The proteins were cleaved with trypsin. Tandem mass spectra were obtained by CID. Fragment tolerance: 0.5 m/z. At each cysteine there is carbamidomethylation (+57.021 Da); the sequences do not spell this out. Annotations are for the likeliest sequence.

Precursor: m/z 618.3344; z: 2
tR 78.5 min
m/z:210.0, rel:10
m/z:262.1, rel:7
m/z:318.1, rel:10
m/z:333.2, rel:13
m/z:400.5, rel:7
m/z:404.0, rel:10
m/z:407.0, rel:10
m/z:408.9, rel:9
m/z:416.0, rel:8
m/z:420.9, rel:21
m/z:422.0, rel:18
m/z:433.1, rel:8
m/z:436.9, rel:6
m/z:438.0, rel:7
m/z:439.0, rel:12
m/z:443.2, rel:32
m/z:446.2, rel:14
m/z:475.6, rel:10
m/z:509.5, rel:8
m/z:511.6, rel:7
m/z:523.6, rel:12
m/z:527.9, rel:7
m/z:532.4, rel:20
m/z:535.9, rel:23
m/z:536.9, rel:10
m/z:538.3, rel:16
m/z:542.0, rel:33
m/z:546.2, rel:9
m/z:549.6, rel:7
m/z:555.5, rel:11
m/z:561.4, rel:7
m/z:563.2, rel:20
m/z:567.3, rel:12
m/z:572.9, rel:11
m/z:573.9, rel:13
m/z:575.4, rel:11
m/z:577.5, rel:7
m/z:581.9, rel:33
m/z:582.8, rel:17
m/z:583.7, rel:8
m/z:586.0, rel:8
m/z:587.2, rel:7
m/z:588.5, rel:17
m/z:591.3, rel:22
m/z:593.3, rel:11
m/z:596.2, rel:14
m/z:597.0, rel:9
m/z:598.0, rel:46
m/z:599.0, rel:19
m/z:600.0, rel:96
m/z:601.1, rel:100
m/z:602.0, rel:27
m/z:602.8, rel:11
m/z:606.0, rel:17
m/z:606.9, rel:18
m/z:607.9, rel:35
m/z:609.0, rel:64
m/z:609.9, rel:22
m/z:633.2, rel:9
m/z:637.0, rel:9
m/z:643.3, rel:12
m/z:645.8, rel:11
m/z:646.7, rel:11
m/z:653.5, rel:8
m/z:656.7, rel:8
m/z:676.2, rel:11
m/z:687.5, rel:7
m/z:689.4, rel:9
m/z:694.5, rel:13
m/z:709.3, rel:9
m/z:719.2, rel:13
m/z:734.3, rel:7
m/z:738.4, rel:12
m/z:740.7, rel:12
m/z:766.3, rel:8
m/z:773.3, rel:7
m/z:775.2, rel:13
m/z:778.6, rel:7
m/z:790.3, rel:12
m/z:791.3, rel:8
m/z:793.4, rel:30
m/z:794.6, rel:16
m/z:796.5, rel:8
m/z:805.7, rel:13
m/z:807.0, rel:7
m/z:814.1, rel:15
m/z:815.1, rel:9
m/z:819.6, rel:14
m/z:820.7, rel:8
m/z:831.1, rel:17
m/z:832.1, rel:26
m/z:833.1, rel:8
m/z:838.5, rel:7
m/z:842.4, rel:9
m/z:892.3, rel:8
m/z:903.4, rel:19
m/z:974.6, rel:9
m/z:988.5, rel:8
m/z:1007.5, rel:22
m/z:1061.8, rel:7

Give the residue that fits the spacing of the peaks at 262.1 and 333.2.
The gap comes to 71.1. The residue that fits is alanine (A), residue mass 71.0.

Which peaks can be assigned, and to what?
609.0: precursor-H2O^2+, 443.2: b4, 793.4: y7, 1007.5: y9, 903.4: b8, 794.6: y7 M+1, 446.2: y4, 694.5: y6, 333.2: y3, 643.3: b6, 790.3: b7, 593.3: y5, 892.3: y8, 791.3: b7 M+1, 773.3: b7-NH3, 262.1: y2

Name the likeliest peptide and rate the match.
  DLDVVTFLASR - 99%